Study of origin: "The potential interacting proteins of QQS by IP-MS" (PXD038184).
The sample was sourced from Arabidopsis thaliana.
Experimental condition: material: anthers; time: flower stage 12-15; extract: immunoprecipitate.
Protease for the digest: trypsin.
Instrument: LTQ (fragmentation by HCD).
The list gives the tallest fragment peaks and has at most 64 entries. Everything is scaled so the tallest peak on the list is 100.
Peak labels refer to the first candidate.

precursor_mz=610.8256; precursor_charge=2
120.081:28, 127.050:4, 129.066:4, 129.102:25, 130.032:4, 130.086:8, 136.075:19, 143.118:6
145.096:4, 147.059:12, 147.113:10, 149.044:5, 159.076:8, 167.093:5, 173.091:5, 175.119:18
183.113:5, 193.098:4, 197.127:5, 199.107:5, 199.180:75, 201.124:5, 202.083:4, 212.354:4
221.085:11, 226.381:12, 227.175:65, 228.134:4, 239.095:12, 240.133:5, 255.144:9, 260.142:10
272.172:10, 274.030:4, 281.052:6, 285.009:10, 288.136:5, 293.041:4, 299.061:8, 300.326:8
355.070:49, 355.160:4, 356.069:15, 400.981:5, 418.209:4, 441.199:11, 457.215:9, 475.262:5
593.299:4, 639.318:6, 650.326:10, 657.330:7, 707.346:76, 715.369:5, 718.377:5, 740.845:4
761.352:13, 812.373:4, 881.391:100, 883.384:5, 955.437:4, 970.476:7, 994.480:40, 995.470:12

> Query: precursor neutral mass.
The calculation (m/z − 1.00728) × 2 returns 1219.637 Da.

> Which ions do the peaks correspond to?
136.075 -> immonium Y | 159.076 -> internal SA | 175.119 -> y1 | 199.180 -> a2 | 202.083 -> internal GGS | 227.175 -> b2 | 255.144 -> y2-NH3 | 260.142 -> internal IC(pam)-CO | 272.172 -> y2 | 288.136 -> internal IC(pam) | 418.209 -> y3-NH3 | 441.199 -> y8^2+ | 593.299 -> y5 | 650.326 -> y6 | 707.346 -> y7 | 881.391 -> y8 | 994.480 -> y9

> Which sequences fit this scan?
LLIC(pam)GGSAYPR (probable)

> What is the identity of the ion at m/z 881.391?
For m/z 881.391, the assignment is y8: the last 8 residues (CGGSAYPR), charge 1+.

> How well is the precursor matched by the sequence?
Referenced to the computed m/z of 610.8264, the error is -1.4 ppm.

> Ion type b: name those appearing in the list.
b2.

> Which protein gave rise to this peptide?
Serine hydroxymethyltransferase 4 (SHM4, O23254), residues 184 to 194 (not unique: other genes encoding it, 2).